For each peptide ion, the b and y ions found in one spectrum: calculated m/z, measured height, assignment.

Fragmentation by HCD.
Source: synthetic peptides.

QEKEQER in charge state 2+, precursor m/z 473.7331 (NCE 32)
(175.119 77.8%) y1
(258.108 10.6%) b2
(304.162 12.5%) y2
(345.182 37.1%) y5++
(432.220 64.7%) y3
(561.263 82.5%) y4
(689.358 100.0%) y5
(818.400 7.3%) y6

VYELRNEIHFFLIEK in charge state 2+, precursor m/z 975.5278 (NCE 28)
(147.113 6.9%) y1
(276.155 15.1%) y2
(389.239 14.7%) y3
(502.324 10.5%) y4
(577.801 30.0%) b9++
(649.392 22.4%) y5
(651.336 36.3%) b10++
(724.870 64.3%) b11++
(779.941 13.1%) y12++
(781.412 100.0%) b12++
(796.460 12.8%) y6
(837.954 40.9%) b13++
(902.475 63.5%) b14++
(904.452 18.2%) b7
(933.519 12.0%) y7
(1017.536 19.3%) b8
(1154.595 23.4%) b9
(1301.664 16.1%) b10
(1448.732 13.5%) b11
(1561.816 7.8%) b12

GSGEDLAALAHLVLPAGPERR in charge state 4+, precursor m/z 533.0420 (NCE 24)
(145.061 20.5%) b2
(166.114 2.1%) y2++
(202.082 0.9%) b3
(331.125 5.4%) b4
(391.717 2.0%) y7++
(415.579 2.8%) y11+++
(439.258 3.2%) y12+++
(446.152 2.5%) b5
(448.259 1.0%) y8++
(476.953 4.2%) y13+++
(497.793 5.3%) y9++
(500.632 15.3%) y14+++
(524.311 51.3%) y15+++
(554.335 6.0%) y10++
(559.236 1.7%) b6
(562.005 27.1%) y16+++
(600.348 70.8%) y17+++
(622.865 7.5%) y11++
(643.362 17.7%) y18+++
(658.383 11.0%) y12++
(662.369 100.0%) y19+++
(691.380 1.4%) y20+++
(714.925 7.7%) y13++
(750.444 12.3%) y14++
(785.962 13.4%) y15++
(842.504 1.5%) y16++
(900.018 2.4%) y17++